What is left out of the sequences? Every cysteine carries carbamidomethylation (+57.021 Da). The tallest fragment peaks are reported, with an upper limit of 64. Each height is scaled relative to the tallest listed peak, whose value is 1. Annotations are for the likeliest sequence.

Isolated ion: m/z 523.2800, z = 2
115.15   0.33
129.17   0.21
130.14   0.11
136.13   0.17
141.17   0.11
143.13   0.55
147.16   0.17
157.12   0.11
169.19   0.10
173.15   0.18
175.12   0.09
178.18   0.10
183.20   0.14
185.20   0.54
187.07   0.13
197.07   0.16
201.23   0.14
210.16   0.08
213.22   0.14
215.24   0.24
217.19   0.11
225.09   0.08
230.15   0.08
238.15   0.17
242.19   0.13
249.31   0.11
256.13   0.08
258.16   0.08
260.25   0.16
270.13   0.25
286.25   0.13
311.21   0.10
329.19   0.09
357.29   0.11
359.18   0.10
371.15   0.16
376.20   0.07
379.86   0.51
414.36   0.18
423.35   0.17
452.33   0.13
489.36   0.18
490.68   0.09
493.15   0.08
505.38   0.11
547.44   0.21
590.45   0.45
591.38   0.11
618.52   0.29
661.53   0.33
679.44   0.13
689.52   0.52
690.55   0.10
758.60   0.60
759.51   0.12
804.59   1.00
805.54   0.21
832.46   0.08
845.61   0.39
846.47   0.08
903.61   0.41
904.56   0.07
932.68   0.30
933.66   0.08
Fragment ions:
* 115.15 = a2
* 129.17 = y1-H2O
* 143.13 = b2
* 147.16 = y1
* 225.09 = b3-NH3
* 242.19 = b3
* 260.25 = y2
* 357.29 = b4
* 452.33 = y9++
* 547.44 = y5
* 618.52 = y6
* 689.52 = y7
* 690.55 = y7 13C
* 804.59 = y8
* 805.54 = y8 13C
* 903.61 = y9
* 904.56 = y9 13C
Match: AAVDAASAELK
Assignment confidence: 99%
Modified residues: none; Mass error: +0.3 ppm; Backbone bonds with an ion: 7 of 10; From protein: Malonyl CoA-acyl carrier protein transacylase (DR_1945, Q9RT24); Protein positions: 172-182; Taxon: Deinococcus radiodurans; Residues whose order the peaks leave open: S7-E9

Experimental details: Digestion enzyme: trypsin. Fragmented using HCD. Fragment masses are of low resolution, good to about 0.5 m/z.